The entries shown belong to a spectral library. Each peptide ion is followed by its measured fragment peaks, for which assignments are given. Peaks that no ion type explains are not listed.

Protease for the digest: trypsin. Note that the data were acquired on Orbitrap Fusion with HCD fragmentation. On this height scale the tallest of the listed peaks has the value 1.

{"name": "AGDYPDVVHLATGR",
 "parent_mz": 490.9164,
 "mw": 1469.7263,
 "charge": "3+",
 "mz": [129.065, 136.075, 175.118, 185.091, 213.086, 244.091, 251.149, 312.154, 327.686, 333.186, 377.220, 404.223, 411.222, 426.754, 484.267, 517.306, 532.793, 548.281, 614.324, 654.364, 661.364, 700.347, 700.850, 753.431, 852.494, 967.524, 1064.576],
 "intensity": [0.21, 0.74, 0.09, 0.05, 0.30, 0.50, 0.05, 0.36, 0.19, 0.08, 0.07, 0.28, 0.10, 0.11, 0.14, 0.34, 1.00, 0.10, 0.17, 0.64, 0.05, 0.05, 0.06, 0.31, 0.18, 0.17, 0.18],
 "assignment": ["b2", "imm Y", "y1", "internal PD-CO", "internal PD", "b3", "internal HL", "internal PDV", "y6++", "y3", "y7++", "y4", "internal PDVV", "y8++", "y9++", "y5", "y10++", "internal PDVVH", "y11++", "y6", "internal PDVVHL", "y13++", "y13++ isotope", "y7", "y8", "y9", "y10"]}
Probability: 99%

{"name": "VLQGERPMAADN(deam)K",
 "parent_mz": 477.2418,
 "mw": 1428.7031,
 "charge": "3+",
 "mz": [129.103, 130.087, 147.113, 185.165, 213.160, 242.150, 244.130, 245.114, 262.140, 343.173, 377.168, 448.204, 452.220, 471.231, 519.241, 545.254, 600.278, 600.772, 609.283, 642.303, 665.825, 747.341],
 "intensity": [0.43, 0.27, 0.40, 1.00, 0.24, 0.09, 0.09, 0.07, 0.97, 0.04, 0.14, 0.09, 0.04, 0.05, 0.09, 0.54, 0.21, 0.51, 0.91, 0.06, 0.40, 0.14],
 "assignment": ["y1-H2O", "y1-NH3", "y1", "a2", "b2", "internal LQ", "y2-H2O", "y2-NH3", "y2", "internal GER", "y3", "y4", "y8++", "internal QGER", "y5", "y10++", "y11-H2O++", "y11-NH3++", "y11++", "b12++", "y12++", "y7"]}
Probability: 99%

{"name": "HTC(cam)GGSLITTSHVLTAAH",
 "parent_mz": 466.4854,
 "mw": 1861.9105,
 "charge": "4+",
 "mz": [156.076, 173.128, 187.143, 201.122, 203.102, 209.102, 215.138, 225.097, 227.113, 237.133, 239.113, 291.607, 298.150, 374.707, 399.197, 418.222, 427.192, 468.746, 512.280, 513.185, 519.270, 575.812, 582.206, 600.216, 611.348, 685.305, 695.289, 713.300, 748.405, 835.445],
 "intensity": [1.00, 0.13, 0.47, 0.12, 0.13, 0.20, 0.27, 0.13, 0.20, 0.12, 0.22, 0.10, 0.11, 0.28, 0.28, 0.24, 0.12, 0.26, 0.37, 0.20, 0.78, 0.23, 0.64, 0.71, 0.28, 0.16, 0.42, 0.56, 0.13, 0.12],
 "assignment": ["y1", "internal SL-CO", "internal IT-CO", "internal SL", "internal TT", "y2-H2O", "internal IT", "internal SH", "y2", "internal HV", "b2", "b6-H2O++", "y3", "y7++", "y4", "y8++", "internal TTSH", "y9++", "y5", "b5", "y10++", "y11++", "b6-H2O", "b6", "y6", "a7", "b7-H2O", "b7", "y7", "y8"]}
Probability: 99%

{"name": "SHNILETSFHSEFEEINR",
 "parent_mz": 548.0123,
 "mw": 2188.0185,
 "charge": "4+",
 "mz": [175.119, 225.099, 272.136, 285.135, 289.163, 321.131, 339.142, 372.167, 402.247, 424.231, 452.226, 473.215, 513.279, 531.290, 565.310, 571.766, 580.771, 583.784, 642.322, 654.305, 660.332, 682.816, 688.816, 691.822, 694.353, 697.822, 739.340, 748.346, 765.357, 803.862, 807.400, 812.867, 829.877, 936.443, 1005.465, 1023.475, 1160.535],
 "intensity": [0.19, 0.64, 0.14, 0.07, 0.36, 0.06, 0.60, 0.05, 0.52, 0.18, 1.00, 0.05, 0.09, 0.66, 0.25, 0.08, 0.18, 0.05, 0.08, 0.07, 0.23, 0.12, 0.06, 0.18, 0.12, 0.11, 0.09, 0.29, 0.09, 0.21, 0.13, 0.20, 0.05, 0.12, 0.08, 0.43, 0.12],
 "assignment": ["y1", "b2", "y2-NH3", "internal FH", "y2", "b3-H2O", "b3", "internal SFH", "y3", "a4", "b4", "internal TSFH", "y4-H2O", "y4", "b5", "y9-H2O++", "y9++", "b10++", "y5-H2O", "y10++", "y5", "b12-H2O++", "y11-H2O++", "b12++", "b6", "y11++", "y12-H2O++", "y12++", "b13++", "y13-H2O++", "y6", "y13++", "b14++", "y7", "y8-H2O", "y8", "y9"]}
Probability: 99%

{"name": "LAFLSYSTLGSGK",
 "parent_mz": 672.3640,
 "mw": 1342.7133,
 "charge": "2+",
 "mz": [120.081, 129.102, 130.086, 136.076, 147.113, 157.134, 185.128, 240.134, 258.145, 332.197, 348.189, 649.350, 812.415, 899.447, 1012.529, 1159.597, 1230.631],
 "intensity": [1.00, 0.22, 0.11, 0.36, 0.20, 0.37, 0.42, 0.10, 0.09, 0.11, 0.10, 0.10, 0.08, 0.25, 0.10, 0.15, 0.07],
 "assignment": ["imm F", "y1-H2O", "y1-NH3", "imm Y", "y1", "a2", "b2", "internal LGS-H2O", "internal LGS", "b3", "y4", "y7", "y8", "y9", "y10", "y11", "y12"]}
Probability: 90%